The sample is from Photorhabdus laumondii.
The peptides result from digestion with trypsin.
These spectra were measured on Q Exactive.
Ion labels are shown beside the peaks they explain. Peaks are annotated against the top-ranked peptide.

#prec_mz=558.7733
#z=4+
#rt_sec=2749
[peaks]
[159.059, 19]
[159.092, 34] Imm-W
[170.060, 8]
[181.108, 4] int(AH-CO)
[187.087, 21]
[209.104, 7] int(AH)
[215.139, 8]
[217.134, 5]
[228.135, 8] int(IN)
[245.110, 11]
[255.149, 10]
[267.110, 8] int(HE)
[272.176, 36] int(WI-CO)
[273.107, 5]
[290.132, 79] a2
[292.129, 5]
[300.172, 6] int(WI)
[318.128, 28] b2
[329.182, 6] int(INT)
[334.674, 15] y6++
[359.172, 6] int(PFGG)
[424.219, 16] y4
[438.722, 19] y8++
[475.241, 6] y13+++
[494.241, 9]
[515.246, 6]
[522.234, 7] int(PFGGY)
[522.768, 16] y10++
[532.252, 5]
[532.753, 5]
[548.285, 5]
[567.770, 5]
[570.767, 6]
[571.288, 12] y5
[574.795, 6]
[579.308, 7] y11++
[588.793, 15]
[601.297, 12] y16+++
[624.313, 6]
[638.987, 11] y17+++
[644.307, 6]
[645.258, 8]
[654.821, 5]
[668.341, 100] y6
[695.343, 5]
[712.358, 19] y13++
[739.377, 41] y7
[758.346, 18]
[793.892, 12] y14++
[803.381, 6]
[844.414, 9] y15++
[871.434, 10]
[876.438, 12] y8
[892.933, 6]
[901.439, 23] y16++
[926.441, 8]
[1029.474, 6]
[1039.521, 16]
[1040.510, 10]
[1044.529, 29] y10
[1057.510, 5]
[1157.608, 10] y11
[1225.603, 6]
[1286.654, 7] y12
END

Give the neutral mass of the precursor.
2231.064 Da. Working: subtract the proton mass 1.00728 from the m/z, then multiply by 4.

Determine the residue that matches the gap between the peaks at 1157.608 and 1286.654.
The observed gap, 129.046, agrees with the residue mass of glutamate (E), 129.043.

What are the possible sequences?
MWINTYHELPAHAPFGGYK [near certain]

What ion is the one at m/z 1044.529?
Peak m/z 1044.529 -> y10: the last 10 residues (PAHAPFGGYK), charge 1+.